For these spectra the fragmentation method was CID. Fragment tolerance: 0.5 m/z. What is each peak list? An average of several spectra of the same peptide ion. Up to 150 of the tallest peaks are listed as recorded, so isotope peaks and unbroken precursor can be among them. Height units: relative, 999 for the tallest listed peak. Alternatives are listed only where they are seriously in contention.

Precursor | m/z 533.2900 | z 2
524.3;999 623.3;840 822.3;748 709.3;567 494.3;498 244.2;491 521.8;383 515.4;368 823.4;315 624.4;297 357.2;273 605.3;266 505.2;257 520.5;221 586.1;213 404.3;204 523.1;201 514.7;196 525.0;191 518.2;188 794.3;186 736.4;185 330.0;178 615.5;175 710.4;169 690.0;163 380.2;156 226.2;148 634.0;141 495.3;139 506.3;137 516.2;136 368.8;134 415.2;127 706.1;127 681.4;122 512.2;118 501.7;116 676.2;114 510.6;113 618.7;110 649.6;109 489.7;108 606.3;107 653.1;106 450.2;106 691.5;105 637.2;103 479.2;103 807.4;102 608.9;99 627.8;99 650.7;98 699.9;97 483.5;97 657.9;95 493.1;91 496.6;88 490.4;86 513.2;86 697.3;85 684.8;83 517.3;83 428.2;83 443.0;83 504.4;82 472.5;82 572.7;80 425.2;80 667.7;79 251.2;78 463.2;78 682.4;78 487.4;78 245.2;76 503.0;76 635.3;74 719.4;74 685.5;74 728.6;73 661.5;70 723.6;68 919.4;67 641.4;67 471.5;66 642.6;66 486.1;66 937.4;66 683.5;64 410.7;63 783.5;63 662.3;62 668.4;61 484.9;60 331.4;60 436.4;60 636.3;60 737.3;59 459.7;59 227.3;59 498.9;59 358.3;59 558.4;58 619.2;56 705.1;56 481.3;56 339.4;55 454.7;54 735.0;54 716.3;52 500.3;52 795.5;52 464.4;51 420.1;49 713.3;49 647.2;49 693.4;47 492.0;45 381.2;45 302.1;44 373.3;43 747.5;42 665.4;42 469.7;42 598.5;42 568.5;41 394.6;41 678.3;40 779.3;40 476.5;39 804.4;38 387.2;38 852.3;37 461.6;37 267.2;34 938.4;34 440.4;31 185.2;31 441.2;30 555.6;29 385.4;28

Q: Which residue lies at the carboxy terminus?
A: K, that is, lysine.

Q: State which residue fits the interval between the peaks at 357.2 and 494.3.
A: The residue matching the gap of 137.1 is histidine (H), residue mass 137.1.

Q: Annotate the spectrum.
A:
* 244.2 = y2
* 302.1 = a3
* 330.0 = b3
* 357.2 = y3
* 358.3 = y3 iso1
* 368.8 = y6^2+
* 404.3 = y7^2+
* 425.2 = b4-H2O
* 494.3 = y4
* 495.3 = y4 iso1
* 524.3 = prec-H2O^2+
* 605.3 = y5-H2O
* 623.3 = y5
* 624.4 = y5 iso1
* 709.3 = b6
* 710.4 = b6 iso1
* 719.4 = y6-NH3
* 736.4 = y6
* 737.3 = y6 iso1
* 804.4 = b7-H2O
* 807.4 = y7
* 822.3 = b7
* 823.4 = b7 iso1
* 919.4 = b8

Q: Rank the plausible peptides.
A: E(pyro)FALEHLPK (prob. 0.99)

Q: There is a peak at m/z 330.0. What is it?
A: That peak, m/z 330.0, is b3: the first 3 residues (EFA), charge 1+.